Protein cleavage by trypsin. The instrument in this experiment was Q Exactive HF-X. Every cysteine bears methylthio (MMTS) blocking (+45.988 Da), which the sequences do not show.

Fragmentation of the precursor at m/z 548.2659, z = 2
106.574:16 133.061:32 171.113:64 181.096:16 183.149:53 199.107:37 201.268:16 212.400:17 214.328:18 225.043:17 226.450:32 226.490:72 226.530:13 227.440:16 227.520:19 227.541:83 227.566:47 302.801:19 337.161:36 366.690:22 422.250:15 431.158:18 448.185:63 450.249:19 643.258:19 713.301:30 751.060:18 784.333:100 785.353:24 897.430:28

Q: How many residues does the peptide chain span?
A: 11 residues.

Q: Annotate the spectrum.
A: 133.061 y1 +N; 448.185 y4 +PSM; 713.301 y7 +AGH; 784.333 y8 +A; 897.430 y9 +I; 199.107 b2 +TP; 431.158 y4-NH3; 181.096 b2-H2O; 171.113 a2; 337.161 int(AAGH)

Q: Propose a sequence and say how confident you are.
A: TPIAAGHPSMN, probability 99%

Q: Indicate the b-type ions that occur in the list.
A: b2.